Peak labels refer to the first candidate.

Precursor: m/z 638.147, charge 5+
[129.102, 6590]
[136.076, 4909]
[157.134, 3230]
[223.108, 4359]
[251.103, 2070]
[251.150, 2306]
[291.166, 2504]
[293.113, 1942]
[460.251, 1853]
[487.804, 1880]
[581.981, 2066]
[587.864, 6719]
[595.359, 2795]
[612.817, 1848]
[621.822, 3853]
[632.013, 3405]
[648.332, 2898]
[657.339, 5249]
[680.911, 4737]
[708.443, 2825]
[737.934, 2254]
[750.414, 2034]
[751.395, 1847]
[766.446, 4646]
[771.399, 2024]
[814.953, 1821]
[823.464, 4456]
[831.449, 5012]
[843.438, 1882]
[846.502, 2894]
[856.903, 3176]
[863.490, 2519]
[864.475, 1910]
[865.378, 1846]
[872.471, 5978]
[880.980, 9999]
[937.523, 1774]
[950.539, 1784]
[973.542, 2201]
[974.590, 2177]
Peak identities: y1-H2O at 129.102, immonium Y at 136.076, int(SY-CO) at 223.108, int(SY) at 251.103, y3 at 291.166, int(YE) at 293.113, y9^2 at 487.804, y11^2 at 587.864, b10-H2O^2 at 612.817, b10^2 at 621.822, b11-H2O^2 at 648.332, b11^2 at 657.339, y13^2 at 680.911, y14^2 at 737.934, b6 at 750.414, y15^2 at 766.446, b13^2 at 771.399, y16-NH3^2 at 814.953, y16^2 at 823.464, y8 at 846.502, b7 at 863.490, y17-NH3^2 at 872.471, y17^2 at 880.980, y18^2 at 937.523, b8 at 950.539, y9 at 974.590
Rank 1: ELKHELLSYEAIDNGNSVTVKQSIKVSGK
Chance of being right: 99%
Modified residues: none
Theoretical neutral mass: 3185.6932 Da
Matched intensity: 72%
Cleavages seen: 14 of 28
Protein: beta-galactosidase (Amuc_0824, B2UQC2)
Species: Akkermansia muciniphila
Measured neutral mass: 3185.699 Da
Order not shown by the fragments: E1-L6, Y9-E10, S17-V18, T19-V20, Q22-V26, S27-K29

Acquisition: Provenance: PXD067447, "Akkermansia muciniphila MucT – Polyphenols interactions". Origin (species): Akkermansia muciniphila ATCC BAA-835. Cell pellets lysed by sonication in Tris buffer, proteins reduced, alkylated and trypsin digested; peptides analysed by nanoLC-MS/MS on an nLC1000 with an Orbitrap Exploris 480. The sample: strain: MucT (ATCC BAA-835); material: cells; medium: basal medium; treatment: vehicle control; time: 21 h. Digest: trypsin. Fragmentation: HCD; instrument: Orbitrap Exploris 480.